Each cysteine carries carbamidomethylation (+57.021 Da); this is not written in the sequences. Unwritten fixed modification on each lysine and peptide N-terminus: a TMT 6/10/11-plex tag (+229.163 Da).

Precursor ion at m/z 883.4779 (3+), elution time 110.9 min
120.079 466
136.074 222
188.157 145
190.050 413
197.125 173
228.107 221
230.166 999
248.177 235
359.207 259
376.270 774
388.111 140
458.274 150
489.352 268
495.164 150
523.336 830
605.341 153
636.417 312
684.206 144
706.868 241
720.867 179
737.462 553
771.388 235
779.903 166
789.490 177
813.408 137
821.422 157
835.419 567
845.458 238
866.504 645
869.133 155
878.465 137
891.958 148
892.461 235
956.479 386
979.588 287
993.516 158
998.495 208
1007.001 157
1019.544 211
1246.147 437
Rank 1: EVFTRFCTGLTQIETLFK
Confidence: 99%
Runners-up: none in contention
Precursor error: -12.5 ppm | Cleavages seen: 11 of 17 | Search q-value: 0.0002 | Protein: Creatine kinase B-type (Ckb, Q04447) | Position in protein: 248-265 | Taxon: Mus musculus
Interpreted peaks:
Imm-F 120.079
tag ion 230.166
b1 359.207
y1 376.270
b2 458.274
y2 523.336
b3 605.341
y3 636.417
b10²⁺ 720.867
y4 737.462
b11²⁺ 771.388
b12²⁺ 835.419
b5-NH3 845.458
y5 866.504
b13²⁺ 891.958
b13²⁺ isotope 892.461
b14²⁺ 956.479
y6 979.588
b15-NH3²⁺ 998.495
b15²⁺ 1007.001

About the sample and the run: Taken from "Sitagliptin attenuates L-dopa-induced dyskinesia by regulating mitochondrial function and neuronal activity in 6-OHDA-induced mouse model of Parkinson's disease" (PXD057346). Taxonomy: Mus musculus. Sample details: run type: fraction series; material: striatum; mixed conditions: vehicle + L-dopa and sitagliptin + L-dopa; fraction: fraction 07. Digestion enzyme: trypsin. The peptide ions were fragmented by HCD; the mass spectrometer was Orbitrap Exploris 240.